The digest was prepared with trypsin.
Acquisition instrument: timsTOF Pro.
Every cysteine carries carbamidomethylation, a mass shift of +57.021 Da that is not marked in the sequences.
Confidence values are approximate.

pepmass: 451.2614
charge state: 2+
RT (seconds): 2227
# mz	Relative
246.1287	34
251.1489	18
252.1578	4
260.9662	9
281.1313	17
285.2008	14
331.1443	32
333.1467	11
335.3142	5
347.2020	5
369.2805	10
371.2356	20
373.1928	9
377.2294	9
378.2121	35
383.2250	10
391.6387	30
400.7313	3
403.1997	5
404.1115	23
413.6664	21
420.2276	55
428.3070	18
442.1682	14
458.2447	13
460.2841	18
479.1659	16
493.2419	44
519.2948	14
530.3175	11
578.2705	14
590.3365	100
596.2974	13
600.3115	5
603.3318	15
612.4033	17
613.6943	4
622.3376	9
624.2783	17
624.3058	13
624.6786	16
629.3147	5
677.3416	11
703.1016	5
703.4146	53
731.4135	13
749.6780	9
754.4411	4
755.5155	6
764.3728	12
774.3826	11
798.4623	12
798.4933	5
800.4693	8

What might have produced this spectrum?
1. TPIAVCLK, confident

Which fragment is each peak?
int AVC (331.1443), int VCL (373.1928), b4 (383.2250), y7^2 (400.7313), y3-NH3 (403.1997), y3 (420.2276), y4 (519.2948), y5 (590.3365), b6-H2O (624.3058), y6 (703.4146), y7 (800.4693)

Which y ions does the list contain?
y3, y4, y5, y6 and y7.

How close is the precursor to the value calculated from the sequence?
By calculation the m/z is 451.2624, which means an error of -2.2 ppm.

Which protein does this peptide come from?
Hypoxia up-regulated protein 1 (GSONMT00077567001, A0A060VZD9, Oncorhynchus mykiss), residues 87 to 94; number of other genes with the same peptide: 13.